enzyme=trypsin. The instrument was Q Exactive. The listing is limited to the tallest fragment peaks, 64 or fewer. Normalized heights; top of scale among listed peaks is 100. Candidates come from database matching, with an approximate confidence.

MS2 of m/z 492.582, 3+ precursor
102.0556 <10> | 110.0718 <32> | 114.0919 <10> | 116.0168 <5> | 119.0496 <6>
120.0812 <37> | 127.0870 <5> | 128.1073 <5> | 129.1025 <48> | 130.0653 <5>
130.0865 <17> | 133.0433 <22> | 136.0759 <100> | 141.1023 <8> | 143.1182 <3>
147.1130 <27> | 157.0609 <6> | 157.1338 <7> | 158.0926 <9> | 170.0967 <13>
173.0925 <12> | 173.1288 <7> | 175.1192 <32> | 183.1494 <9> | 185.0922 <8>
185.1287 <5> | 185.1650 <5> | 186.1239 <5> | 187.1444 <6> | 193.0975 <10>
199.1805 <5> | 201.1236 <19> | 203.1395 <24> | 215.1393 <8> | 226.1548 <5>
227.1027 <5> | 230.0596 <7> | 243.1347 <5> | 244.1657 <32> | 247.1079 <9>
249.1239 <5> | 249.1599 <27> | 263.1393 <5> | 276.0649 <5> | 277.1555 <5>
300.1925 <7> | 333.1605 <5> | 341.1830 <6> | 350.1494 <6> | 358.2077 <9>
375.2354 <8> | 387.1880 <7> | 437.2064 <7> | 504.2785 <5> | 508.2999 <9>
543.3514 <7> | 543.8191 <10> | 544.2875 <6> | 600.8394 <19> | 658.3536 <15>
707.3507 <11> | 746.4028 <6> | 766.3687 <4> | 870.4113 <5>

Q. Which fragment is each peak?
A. 175.1192: y1 +R, 375.2354: y3 +TV, 504.2785: y4 +E, 746.4028: y6 +EL, 508.2999: y8^2 +LR, 543.8191: y9^2 +A, 600.8394: y10^2 +N, 658.3536: y11^2 +D, 276.0649: b2 +C[Carbamidomethyl]D, 158.0926: y1-NH3, 358.2077: y3-NH3, 133.0433: a1, 102.0556: E immonium

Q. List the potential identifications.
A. C[Carbamidomethyl]DNALRELETVR
Confidence: 0.99

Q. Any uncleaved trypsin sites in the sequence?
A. Missed cleavages: 1; C-terminal to R6.

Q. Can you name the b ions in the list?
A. b2.

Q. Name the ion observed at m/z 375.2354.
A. The m/z 375.2354 peak is y3, meaning the last 3 residues (TVR), charge 1+.